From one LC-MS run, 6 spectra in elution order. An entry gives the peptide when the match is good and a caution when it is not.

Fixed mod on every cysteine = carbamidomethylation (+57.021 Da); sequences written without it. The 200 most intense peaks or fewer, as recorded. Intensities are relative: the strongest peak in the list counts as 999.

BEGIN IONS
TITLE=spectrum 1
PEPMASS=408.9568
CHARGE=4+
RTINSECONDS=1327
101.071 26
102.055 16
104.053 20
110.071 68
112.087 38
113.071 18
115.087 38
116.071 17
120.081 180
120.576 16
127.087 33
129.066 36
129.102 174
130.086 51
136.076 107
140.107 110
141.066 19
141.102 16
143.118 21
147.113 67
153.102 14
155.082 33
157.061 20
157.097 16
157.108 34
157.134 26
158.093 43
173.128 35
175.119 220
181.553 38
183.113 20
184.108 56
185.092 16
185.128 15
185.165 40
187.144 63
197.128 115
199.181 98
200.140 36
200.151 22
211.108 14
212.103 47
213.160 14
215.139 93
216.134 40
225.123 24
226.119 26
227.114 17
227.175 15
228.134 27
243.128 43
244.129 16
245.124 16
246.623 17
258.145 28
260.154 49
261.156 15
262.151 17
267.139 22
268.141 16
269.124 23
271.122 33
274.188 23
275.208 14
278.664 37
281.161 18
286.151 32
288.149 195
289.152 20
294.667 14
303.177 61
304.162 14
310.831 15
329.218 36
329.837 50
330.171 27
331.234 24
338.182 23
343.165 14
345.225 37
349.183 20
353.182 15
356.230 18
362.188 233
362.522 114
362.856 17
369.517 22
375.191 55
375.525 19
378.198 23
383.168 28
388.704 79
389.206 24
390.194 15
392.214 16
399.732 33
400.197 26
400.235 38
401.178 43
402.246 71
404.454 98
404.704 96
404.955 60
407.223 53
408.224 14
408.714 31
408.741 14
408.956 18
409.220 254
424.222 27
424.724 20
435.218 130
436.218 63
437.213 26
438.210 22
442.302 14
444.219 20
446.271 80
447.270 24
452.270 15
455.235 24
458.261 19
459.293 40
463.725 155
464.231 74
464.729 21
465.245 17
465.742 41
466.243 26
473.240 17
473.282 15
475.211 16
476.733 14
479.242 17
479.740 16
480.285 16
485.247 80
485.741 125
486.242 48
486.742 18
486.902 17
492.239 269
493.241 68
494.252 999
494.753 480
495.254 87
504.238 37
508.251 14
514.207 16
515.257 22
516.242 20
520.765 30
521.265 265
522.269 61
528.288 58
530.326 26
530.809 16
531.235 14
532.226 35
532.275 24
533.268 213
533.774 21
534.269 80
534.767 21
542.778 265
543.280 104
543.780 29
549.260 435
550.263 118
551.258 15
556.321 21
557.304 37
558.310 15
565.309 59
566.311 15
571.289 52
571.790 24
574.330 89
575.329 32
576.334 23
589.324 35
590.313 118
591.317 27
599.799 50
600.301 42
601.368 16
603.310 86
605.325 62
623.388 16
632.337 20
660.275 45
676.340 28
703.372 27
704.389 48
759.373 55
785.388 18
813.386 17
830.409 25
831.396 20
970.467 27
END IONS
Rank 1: unassigned
Measured neutral mass: 1631.798 Da

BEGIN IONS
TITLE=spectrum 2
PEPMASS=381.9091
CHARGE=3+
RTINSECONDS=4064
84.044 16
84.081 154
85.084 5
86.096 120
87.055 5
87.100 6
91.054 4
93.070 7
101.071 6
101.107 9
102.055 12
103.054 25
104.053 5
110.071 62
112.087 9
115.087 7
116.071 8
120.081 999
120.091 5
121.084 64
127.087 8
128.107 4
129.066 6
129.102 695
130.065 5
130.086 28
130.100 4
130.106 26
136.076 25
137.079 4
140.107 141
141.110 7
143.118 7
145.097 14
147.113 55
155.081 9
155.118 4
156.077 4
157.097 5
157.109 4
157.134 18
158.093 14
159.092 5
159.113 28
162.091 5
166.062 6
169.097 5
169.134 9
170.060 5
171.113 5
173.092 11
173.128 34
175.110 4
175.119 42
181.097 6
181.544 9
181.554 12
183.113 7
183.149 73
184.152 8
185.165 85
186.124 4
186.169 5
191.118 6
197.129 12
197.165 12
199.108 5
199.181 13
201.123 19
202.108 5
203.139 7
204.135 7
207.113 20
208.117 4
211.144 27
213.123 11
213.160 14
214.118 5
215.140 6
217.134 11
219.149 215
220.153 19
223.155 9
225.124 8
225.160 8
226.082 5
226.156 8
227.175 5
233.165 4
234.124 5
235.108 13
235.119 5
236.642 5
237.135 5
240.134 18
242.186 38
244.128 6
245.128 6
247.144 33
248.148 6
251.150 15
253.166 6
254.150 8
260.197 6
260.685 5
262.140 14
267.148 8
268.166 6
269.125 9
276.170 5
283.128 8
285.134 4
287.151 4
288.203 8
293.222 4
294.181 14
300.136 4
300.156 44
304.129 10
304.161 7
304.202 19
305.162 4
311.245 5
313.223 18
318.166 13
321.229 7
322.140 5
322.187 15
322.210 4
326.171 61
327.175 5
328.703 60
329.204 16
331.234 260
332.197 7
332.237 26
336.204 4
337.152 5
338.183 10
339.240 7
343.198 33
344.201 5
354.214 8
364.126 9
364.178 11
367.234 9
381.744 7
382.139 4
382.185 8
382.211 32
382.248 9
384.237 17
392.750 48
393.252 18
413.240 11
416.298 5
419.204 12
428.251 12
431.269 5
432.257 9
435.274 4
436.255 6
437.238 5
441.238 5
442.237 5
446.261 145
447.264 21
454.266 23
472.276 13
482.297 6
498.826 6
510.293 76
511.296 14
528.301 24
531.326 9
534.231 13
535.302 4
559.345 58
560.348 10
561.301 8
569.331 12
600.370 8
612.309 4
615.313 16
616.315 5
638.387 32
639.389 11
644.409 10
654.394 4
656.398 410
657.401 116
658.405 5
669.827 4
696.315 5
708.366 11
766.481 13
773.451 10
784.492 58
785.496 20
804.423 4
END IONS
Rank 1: no reliable match
Measured neutral mass: 1142.705 Da

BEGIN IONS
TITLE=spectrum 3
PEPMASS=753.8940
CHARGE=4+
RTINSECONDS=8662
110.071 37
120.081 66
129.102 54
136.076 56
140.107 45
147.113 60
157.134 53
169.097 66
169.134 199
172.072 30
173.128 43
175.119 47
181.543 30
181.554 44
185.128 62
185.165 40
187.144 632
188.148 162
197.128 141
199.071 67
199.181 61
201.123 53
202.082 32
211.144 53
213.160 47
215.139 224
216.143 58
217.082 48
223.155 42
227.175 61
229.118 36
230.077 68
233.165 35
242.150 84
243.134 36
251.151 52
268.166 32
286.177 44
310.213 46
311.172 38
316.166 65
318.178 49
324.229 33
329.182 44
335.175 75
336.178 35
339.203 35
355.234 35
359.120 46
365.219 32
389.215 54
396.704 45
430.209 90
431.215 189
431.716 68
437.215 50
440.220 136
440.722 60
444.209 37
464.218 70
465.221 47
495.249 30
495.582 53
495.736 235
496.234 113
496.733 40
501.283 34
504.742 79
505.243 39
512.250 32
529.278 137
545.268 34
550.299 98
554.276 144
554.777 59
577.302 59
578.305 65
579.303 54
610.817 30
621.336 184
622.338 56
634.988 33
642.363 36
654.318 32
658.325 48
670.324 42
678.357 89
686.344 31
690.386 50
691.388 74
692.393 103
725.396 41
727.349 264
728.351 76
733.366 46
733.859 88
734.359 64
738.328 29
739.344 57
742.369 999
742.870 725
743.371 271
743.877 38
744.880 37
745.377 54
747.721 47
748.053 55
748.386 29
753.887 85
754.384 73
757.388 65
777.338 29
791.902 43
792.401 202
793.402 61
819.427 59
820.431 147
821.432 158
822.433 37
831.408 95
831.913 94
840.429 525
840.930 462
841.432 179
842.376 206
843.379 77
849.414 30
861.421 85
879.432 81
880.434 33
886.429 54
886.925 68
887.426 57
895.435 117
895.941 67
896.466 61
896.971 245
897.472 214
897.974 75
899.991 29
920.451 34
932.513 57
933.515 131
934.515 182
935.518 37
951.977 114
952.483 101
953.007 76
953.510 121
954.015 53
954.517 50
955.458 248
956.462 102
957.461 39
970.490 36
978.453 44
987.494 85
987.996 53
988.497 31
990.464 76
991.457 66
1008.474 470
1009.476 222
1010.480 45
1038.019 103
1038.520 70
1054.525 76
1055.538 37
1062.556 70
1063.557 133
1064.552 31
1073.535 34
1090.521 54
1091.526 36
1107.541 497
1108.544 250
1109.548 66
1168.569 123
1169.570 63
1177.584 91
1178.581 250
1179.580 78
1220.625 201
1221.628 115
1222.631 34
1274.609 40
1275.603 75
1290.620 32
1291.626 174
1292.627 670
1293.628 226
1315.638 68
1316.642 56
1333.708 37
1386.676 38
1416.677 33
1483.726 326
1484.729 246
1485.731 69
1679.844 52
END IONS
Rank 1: no reliable match
Measured neutral mass: 3011.547 Da
Several fragments fit a peptide of similar m/z: TLNDELEIIEGMK (2+), giving y1 147.113, b2 215.139, b3 329.182, y3 335.175, b4 444.209, y4 464.218, y5 577.302, y6 690.386, y7 819.427, y8 932.513, y11 1290.620

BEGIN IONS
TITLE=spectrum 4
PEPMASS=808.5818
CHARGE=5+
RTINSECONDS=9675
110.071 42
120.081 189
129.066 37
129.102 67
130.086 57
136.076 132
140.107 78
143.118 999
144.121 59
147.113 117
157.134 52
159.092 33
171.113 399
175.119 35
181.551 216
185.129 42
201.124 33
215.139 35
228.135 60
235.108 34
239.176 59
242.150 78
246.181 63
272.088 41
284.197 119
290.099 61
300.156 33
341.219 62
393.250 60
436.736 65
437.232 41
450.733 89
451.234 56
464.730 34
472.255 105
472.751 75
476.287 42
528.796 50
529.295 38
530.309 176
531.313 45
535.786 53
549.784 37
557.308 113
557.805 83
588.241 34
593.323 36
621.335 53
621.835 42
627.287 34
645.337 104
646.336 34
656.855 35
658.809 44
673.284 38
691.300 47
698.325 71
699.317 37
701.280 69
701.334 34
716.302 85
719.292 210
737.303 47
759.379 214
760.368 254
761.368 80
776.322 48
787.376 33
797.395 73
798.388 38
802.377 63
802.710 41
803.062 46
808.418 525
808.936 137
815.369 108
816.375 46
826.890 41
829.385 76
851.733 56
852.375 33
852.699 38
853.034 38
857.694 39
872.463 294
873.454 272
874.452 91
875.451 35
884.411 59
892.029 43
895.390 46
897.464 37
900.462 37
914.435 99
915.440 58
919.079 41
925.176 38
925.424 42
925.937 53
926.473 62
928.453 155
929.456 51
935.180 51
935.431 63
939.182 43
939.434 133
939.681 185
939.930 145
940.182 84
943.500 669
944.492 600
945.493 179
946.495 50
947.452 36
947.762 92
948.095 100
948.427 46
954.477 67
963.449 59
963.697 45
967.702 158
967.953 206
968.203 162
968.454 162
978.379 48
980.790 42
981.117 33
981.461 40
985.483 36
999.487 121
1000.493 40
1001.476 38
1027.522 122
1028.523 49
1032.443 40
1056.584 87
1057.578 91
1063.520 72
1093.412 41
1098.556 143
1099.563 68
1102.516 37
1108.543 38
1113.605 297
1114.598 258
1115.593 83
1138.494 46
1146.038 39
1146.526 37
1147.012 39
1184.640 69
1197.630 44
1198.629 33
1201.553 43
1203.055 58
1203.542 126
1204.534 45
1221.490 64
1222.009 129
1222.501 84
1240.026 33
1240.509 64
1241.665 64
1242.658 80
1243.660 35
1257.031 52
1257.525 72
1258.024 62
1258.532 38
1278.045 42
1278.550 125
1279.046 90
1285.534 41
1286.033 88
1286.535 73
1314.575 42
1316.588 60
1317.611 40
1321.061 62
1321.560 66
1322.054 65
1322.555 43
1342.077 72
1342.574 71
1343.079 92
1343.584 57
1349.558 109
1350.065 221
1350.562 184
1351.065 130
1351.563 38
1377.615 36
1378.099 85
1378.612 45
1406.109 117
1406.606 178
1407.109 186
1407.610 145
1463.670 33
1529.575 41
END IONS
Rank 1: no confident match
Measured neutral mass: 4037.873 Da

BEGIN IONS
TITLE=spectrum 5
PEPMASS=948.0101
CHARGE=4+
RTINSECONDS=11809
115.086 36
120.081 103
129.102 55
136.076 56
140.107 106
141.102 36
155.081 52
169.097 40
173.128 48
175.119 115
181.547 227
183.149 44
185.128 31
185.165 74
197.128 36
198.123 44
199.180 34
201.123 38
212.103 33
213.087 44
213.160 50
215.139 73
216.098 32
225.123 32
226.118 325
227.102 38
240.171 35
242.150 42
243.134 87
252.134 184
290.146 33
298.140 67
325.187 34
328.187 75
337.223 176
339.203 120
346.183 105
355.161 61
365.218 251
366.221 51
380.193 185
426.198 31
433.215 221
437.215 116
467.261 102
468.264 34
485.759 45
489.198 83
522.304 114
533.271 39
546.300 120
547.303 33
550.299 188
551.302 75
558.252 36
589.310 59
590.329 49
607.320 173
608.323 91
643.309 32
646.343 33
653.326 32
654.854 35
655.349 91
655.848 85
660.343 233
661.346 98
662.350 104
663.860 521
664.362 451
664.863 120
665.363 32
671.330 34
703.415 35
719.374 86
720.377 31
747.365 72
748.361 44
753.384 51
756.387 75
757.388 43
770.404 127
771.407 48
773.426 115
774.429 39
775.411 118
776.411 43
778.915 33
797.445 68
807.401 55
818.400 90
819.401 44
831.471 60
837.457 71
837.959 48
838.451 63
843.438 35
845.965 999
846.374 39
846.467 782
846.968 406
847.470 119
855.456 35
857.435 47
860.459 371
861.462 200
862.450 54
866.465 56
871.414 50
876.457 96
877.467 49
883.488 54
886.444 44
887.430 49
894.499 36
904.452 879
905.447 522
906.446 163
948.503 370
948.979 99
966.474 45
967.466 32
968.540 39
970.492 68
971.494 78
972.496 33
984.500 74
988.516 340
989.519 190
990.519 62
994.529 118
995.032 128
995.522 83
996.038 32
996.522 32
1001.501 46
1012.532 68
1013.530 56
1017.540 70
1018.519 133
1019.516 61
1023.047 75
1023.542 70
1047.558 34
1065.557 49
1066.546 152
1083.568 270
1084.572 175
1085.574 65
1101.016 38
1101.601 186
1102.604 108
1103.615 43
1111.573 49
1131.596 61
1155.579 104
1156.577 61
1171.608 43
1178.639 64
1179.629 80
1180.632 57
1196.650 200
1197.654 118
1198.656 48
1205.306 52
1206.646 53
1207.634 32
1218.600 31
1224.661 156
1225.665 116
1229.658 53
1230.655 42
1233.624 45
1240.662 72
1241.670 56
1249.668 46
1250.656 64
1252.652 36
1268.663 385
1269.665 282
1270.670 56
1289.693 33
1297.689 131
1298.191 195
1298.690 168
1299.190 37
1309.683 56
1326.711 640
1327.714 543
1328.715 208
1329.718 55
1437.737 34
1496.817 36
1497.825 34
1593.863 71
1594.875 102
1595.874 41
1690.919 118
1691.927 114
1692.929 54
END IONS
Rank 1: unidentified
Measured neutral mass: 3788.011 Da
Several fragments fit a peptide of similar m/z: VLDLSGNALEALPPGQGLGPAEPPGLPQLQSLNLSGNR (4+), giving y1 175.119, b2 213.160, b3 328.187, y3 346.183, y4 433.215, y5 546.300, y6 660.343, b8 770.404, y7 773.426, y8 860.459, b9 883.488, y9 988.516, b10 1012.532, b11 1083.568, y10 1101.601, b12 1196.650, y11 1229.658, y12 1326.711, y14 1496.817, y15 1593.863, y16 1690.919

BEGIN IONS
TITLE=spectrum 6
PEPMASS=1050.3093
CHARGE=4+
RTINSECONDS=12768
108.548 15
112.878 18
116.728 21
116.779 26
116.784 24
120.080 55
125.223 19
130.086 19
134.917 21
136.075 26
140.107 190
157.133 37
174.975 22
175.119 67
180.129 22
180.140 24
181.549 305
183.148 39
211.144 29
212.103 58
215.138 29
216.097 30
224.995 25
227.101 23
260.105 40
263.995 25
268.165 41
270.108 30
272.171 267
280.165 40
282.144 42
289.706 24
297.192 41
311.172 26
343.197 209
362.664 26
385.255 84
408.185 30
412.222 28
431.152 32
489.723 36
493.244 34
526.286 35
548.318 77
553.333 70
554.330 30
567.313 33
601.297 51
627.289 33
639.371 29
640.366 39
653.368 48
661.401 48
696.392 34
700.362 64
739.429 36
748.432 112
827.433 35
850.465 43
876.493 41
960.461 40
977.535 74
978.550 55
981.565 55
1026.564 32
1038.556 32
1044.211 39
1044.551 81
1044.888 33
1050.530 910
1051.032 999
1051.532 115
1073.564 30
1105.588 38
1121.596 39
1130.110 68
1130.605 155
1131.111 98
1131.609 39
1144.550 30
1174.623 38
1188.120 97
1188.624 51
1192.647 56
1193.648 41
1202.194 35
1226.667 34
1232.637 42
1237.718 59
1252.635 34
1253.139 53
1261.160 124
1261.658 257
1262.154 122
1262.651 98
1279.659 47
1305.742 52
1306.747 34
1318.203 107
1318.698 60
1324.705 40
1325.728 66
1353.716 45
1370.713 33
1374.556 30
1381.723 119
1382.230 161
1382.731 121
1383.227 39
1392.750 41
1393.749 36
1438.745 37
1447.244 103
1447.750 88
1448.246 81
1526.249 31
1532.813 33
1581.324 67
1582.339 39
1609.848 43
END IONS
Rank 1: unknown
Measured neutral mass: 4197.208 Da

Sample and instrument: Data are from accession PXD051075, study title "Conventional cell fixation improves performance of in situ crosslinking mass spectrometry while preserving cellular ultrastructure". The study's record names Escherichia coli and Homo sapiens. Experimental condition: strain: A549; material: cells; treatment: no fixation; dose: 1 mM labeling reagent; time: 30 min labeling; medium: Ham's F-12K with 10% FBS. Digested with trypsin. Spectra were acquired by HCD fragmentation; the instrument was Orbitrap Eclipse.